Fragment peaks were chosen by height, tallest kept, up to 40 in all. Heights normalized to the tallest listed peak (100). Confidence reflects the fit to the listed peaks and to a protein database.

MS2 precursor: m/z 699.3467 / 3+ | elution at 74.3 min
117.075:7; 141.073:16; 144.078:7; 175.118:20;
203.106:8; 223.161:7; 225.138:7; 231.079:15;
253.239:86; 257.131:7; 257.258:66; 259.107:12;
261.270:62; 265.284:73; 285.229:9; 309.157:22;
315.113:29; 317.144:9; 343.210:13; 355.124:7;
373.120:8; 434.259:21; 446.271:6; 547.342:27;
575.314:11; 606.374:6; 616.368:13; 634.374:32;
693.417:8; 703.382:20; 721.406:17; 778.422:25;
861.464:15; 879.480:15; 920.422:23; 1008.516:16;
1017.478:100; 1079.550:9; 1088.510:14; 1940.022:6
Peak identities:
m/z 175.12: y1 +R
m/z 446.27: y4 +GLT
m/z 575.31: y5 +E
m/z 703.38: y6 +Q
m/z 920.42: y8 +GC(cam)
m/z 1017.48: y9 +P
m/z 1088.51: y10 +A
m/z 434.26: b1 +(tmtpro)-E
m/z 547.34: b2 +L
m/z 634.37: b3 +S
m/z 721.41: b4 +S
m/z 778.42: b5 +G
m/z 879.48: b6 +T
m/z 1008.52: b7 +E
m/z 1079.55: b8 +A
m/z 616.37: b3-H2O
m/z 861.46: b6-H2O
m/z 606.37: a3
m/z 315.11: PGC(cam) internal
Potential peptides: {"(tmtpro)-ELSSGTEAPGC(cam)QEGLTR": "99%"}
Elemental formula: C79[13C]7H143N23[15N]2O33S
Calculated mass: 2095.0176 Da
Mass error: +0.3 ppm
Explained intensity: 48%
Bonds covered: 13 of 16
Residues whose order the peaks leave open: G10-C11, G14-T16

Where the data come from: Species: Cricetulus griseus. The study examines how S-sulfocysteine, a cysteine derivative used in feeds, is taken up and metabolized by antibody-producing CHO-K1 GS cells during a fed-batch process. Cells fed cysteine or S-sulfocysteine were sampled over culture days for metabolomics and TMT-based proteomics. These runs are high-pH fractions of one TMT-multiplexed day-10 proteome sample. Sample details: run type: fraction series; strain: CHO-K1 GS; material: cells; extract: tryptic peptides, high pH reversed-phase fraction; fraction: fraction 1. Digestion of the proteins employed trypsin. Note that the instrument was timsTOF Pro.